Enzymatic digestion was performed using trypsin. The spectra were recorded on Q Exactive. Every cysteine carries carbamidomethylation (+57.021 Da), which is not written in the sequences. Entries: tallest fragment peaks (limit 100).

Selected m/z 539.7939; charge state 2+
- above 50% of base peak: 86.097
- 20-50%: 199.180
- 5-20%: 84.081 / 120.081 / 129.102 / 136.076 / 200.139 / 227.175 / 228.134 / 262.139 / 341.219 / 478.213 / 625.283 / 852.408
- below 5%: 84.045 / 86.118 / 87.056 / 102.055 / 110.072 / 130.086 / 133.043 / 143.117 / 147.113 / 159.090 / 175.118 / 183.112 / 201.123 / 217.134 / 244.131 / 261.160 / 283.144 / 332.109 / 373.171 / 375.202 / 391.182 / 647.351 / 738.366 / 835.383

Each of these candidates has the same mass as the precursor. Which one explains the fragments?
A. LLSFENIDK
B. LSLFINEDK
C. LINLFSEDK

C - LINLFSEDK. Count of matched b and y ions: 4 for A, 4 for B and 9 for C.

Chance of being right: 0.99
Marked peaks:
147.113,y1
262.139,y2
391.182,y3
478.213,y4
625.283,y5
738.366,y6
852.408,y7
227.175,b2
341.219,b3
129.102,y1-H2O
130.086,y1-NH3
244.131,y2-H2O
373.171,y3-H2O
835.383,y7-NH3
199.180,a2
200.139,internal-IN-CO
228.134,internal-IN
261.160,internal-LF
332.109,internal-SED
375.202,internal-NLF
84.045,imm. E-H2O
84.081,imm. K-NH3
86.097,imm. L/I
87.056,imm. N
102.055,imm. E
120.081,imm. F